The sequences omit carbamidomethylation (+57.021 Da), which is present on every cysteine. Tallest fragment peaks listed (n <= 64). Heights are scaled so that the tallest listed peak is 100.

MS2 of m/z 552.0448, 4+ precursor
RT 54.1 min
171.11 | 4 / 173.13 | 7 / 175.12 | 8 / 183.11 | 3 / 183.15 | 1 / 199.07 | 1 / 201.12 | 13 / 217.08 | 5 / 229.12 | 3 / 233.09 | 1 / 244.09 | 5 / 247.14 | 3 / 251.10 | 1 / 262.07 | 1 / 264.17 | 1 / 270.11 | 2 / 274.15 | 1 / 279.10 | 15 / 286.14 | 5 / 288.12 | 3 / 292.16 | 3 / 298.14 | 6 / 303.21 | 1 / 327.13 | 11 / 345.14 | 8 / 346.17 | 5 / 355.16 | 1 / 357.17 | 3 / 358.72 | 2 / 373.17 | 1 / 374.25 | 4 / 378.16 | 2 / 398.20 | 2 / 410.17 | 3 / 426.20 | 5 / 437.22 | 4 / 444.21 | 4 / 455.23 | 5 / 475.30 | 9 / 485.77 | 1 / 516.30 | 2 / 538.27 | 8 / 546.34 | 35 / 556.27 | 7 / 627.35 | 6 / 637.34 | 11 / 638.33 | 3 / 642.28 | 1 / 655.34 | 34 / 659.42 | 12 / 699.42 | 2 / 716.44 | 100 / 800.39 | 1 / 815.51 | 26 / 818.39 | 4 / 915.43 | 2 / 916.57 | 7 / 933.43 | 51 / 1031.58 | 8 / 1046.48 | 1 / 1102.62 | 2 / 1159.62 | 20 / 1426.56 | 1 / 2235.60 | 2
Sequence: KYYTVYDLGADTVGIATAKR - almost certain
Modified residues: none
Monoisotopic mass: 2204.1477 Da
Mass error: +1.1 ppm
Explained intensity: 88%
Cleavages seen: 17 of 19
Species: Sordaria macrospora
Observed mass: 2204.150 Da
Stretches of unproven order: K1-Y2, D11-T12
Peak identities:
171.11 → LG internal
173.13 → TV-CO internal
175.12 → y1
183.11 → TV-H2O internal
199.07 → DT-H2O internal
201.12 → TV internal
217.08 → DT internal
229.12 → DL internal
244.09 → GAD internal
251.10 → YD-CO internal
264.17 → a2
270.11 → ADT-H2O internal
274.15 → b2-H2O
279.10 → YD internal
286.14 → DLG internal
288.12 → ADT internal
292.16 → b2
303.21 → y2
345.14 → GADT internal
357.17 → DLGA internal
358.72 → y7²⁺
373.17 → DTVG internal
374.25 → y3
378.16 → VYD internal
437.22 → b3-H2O
455.23 → b3
475.30 → y4
516.30 → y10²⁺
538.27 → b4-H2O
546.34 → y5
556.27 → b4
627.35 → a5
637.34 → b5-H2O
655.34 → b5
659.42 → y6
699.42 → y7-NH3
716.44 → y7
800.39 → b6-H2O
815.51 → y8
818.39 → b6
915.43 → b7-H2O
933.43 → b7
1031.58 → y10
1102.62 → y11
1159.62 → y12

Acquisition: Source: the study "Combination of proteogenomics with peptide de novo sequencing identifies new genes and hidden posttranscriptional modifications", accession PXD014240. Biological source: Sordaria macrospora. Experimental condition: strain: R19027 (wild type); genotype: wild type; genome: PRJNA391581; material: mycelium; time: 7 days; medium: BMM liquid medium; method: trypsin digestion, pH 8. The proteins had been digested by trypsin.